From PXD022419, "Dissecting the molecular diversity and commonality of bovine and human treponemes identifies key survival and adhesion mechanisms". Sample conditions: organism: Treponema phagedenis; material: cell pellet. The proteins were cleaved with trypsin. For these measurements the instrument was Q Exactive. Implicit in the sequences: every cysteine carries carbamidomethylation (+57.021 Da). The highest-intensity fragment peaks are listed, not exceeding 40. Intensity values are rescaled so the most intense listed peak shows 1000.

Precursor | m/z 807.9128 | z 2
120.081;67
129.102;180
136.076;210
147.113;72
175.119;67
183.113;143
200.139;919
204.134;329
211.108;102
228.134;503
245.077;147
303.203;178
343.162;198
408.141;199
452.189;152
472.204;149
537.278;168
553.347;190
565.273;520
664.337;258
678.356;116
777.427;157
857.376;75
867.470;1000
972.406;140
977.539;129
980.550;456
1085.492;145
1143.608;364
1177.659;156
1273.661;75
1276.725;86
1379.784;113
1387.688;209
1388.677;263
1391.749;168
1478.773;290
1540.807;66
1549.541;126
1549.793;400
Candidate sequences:
1. NLDEYIGQEHIVGK: 99%
Mods: none | Share of listed intensity explained: 60% | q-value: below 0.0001 | Precursor neutral mass: 1613.811 Da | Stretches of unproven order: N1-L2, G7-E9, H10-I11
What each peak is:
120.081;67 (?)
129.102;180 (y1-H2O)
136.076;210 (imm Y)
147.113;72 (y1)
175.119;67 (?)
183.113;143 (?)
200.139;919 (a2)
204.134;329 (y2)
211.108;102 (b2-NH3)
228.134;503 (b2)
245.077;147 (internal DE)
303.203;178 (y3)
343.162;198 (b3)
408.141;199 (internal DEY)
452.189;152 (internal GQEH)
472.204;149 (b4)
537.278;168 (?)
553.347;190 (y5)
565.273;520 (?)
664.337;258 (?)
678.356;116 (?)
777.427;157 (?)
857.376;75 (?)
867.470;1000 (y8)
972.406;140 (?)
977.539;129 (?)
980.550;456 (y9)
1085.492;145 (?)
1143.608;364 (y10)
1177.659;156 (?)
1273.661;75 (?)
1276.725;86 (?)
1379.784;113 (?)
1387.688;209 (y12)
1388.677;263 (?)
1391.749;168 (?)
1478.773;290 (?)
1540.807;66 (?)
1549.541;126 (?)
1549.793;400 (?)